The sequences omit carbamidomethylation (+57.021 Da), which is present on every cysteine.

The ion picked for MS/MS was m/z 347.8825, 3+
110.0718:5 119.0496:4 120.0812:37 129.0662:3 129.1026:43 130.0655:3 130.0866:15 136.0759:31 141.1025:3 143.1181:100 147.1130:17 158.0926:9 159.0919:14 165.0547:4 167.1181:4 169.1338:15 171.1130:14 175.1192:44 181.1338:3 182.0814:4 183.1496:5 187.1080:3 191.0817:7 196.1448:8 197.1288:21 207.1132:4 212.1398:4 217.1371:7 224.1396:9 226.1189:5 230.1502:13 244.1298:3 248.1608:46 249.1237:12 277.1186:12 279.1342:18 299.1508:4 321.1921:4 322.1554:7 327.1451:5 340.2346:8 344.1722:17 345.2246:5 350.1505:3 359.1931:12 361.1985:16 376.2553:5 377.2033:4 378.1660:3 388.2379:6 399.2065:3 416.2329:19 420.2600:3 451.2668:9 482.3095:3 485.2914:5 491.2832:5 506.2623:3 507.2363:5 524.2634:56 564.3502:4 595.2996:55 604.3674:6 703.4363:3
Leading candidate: QLPVLDKTK
Confidence: near certain, 99%
Other possibilities: none
PTMs: none
Precursor error: +2.6 ppm
Cleavages seen: 6 of 8
Residues whose order the peaks leave open: Q1-P3
Labelled peaks: 147.1130 -> y1; 248.1608 -> y2; 376.2553 -> y3; 491.2832 -> y4; 604.3674 -> y5; 703.4363 -> y6; 129.1026 -> y1-H2O; 130.0866 -> y1-NH3; 230.1502 -> y2-H2O; 224.1396 -> b2-H2O; 321.1921 -> b3-H2O; 420.2600 -> b4-H2O

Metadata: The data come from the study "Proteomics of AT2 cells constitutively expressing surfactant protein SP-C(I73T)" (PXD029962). Organism(s): Mus musculus. Sample conditions: strain: C57BL/6J; material: isolated lung alveolar type 2 cells; genotype: Sftpc I73T knock-in (I73T/CreERT). The digestion used trypsin. Acquired on Q Exactive HF with HCD.